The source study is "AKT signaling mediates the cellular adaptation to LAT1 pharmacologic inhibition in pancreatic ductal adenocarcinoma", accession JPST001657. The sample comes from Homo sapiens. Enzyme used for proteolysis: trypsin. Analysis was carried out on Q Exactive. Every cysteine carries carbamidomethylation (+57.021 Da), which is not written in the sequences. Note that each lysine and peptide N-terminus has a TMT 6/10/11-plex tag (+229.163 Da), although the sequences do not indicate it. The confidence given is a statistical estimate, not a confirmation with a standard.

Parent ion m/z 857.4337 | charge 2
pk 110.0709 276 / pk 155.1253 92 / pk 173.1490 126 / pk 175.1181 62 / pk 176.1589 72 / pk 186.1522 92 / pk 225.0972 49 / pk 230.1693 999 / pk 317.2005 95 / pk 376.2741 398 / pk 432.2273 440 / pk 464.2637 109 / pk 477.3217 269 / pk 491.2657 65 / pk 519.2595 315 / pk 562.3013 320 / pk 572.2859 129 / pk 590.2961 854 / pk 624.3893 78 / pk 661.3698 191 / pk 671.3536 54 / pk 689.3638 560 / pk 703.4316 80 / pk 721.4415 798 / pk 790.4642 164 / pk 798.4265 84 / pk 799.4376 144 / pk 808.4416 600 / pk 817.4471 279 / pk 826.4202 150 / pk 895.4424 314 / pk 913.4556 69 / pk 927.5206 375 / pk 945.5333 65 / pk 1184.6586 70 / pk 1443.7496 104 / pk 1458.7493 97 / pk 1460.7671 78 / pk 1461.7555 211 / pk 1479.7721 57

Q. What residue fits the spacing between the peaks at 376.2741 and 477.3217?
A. That is a gap of 101.0476, so it matches threonine (T) (residue mass 101.0477).

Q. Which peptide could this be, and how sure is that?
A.
#1 SDSAVHS(+79.97)PFTK (99%)

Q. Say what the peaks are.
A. tag ion 230.1693; b4 590.2961; y4 721.4415; precursor-H3PO4(2+) 808.4416; b5 689.3638; b2 432.2273; y1 376.2741; y6-H3PO4 927.5206; a4 562.3013; b3 519.2595; b7-H3PO4 895.4424; H immonium 110.0709; y2 477.3217; a5 661.3698; y5-H3PO4 790.4642; b6 826.4202; b4-H2O 572.2859; y6-H3PO4(2+) 464.2637; b1 317.2005; a6 798.4265; y4-H2O 703.4316; y3 624.3893; y9-H3PO4 1184.6586; a3 491.2657; b5-H2O 671.3536

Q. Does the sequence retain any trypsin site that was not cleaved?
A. Count: 0.

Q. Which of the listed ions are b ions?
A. b1, b2, b3, b4, b5 and b6.